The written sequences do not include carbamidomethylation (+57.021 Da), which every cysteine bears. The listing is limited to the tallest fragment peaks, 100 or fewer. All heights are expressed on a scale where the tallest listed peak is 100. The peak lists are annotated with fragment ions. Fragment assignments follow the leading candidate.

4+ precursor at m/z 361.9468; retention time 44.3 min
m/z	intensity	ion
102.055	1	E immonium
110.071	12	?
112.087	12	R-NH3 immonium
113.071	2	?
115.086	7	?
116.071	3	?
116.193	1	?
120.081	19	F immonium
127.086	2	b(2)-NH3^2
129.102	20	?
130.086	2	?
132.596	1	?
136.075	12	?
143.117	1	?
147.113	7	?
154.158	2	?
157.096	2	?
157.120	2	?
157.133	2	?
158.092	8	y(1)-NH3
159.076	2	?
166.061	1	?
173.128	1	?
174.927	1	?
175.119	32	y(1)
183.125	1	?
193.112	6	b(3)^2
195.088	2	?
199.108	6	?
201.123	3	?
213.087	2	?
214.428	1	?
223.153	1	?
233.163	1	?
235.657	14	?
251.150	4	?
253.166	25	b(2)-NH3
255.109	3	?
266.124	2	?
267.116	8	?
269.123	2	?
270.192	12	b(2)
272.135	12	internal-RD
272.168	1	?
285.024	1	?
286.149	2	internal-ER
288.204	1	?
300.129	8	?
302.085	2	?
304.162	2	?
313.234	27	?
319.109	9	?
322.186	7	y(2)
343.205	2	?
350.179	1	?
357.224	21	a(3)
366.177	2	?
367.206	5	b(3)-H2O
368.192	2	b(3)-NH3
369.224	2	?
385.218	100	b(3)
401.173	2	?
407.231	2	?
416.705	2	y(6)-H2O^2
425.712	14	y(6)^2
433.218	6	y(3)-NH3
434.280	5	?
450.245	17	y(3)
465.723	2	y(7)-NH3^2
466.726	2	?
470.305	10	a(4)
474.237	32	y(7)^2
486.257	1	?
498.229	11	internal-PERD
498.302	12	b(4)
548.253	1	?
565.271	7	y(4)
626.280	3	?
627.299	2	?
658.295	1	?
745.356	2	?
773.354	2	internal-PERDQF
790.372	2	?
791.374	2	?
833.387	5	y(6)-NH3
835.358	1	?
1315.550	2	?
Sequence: LRDLPERDQFR (secure)
Modified residues: none; Calculated monoisotopic mass: 1443.7583 Da; Precursor error: -0.1 ppm; Explained intensity: 64%; Protein: U3 small nucleolar ribonucleoprotein protein IMP3 (IMP3, Q9NV31); Residues: 62-72; Species: Homo sapiens; Precursor neutral mass: 1443.758 Da; Stretches of unproven order: L1-R2, E6-R7

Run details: Organism(s): Homo sapiens. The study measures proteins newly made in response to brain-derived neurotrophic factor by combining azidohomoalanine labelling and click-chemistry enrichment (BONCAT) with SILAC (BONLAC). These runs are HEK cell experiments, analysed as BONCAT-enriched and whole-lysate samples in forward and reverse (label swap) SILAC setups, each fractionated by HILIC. Recorded for this sample: material: cultured cells; fraction: HILIC fraction 11. Digest: trypsin. Fragmentation technique: HCD.